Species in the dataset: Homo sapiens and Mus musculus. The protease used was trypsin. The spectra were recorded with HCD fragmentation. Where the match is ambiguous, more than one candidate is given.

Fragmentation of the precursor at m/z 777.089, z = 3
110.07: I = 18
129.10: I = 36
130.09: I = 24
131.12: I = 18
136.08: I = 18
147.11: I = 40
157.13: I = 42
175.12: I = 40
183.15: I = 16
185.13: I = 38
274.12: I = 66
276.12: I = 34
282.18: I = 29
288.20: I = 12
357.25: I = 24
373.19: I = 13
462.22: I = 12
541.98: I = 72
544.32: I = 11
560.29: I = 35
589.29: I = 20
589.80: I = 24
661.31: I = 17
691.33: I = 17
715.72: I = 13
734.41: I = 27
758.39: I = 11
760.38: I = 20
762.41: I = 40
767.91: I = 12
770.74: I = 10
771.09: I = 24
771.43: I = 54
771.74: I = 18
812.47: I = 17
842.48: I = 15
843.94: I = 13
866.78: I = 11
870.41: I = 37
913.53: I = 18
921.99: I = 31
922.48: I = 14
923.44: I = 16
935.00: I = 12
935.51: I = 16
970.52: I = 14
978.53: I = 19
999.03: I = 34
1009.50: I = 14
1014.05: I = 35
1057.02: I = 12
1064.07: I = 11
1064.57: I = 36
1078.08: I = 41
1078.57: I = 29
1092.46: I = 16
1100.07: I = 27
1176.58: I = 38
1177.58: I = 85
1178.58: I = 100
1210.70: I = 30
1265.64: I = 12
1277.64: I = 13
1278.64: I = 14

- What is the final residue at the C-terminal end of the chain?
  Arginine, R.

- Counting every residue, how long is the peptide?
  23 residues.

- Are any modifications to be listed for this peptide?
  No, there is none to report.

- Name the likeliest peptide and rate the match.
    IAMGAFDRTRPTVAAGAVGLAQR: 0.99

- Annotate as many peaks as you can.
    157.13 a2
  175.12 y1
  185.13 b2
  373.19 b4
  544.32 y5
  560.29 b10++
  715.72 y21+++
  771.09 prec-H2O+++
  771.43 prec-H2O+++ iso1
  812.47 y16++
  842.48 y9
  843.94 b17++
  913.53 y10
  921.99 b19++
  935.00 y18-NH3++
  935.51 y18-NH3++ iso1
  970.52 y19-NH3++
  978.53 b20++
  999.03 y20-NH3++
  1014.05 b21++
  1064.07 y21-H2O++
  1078.08 b22++
  1100.07 y22-NH3++
  1210.70 y13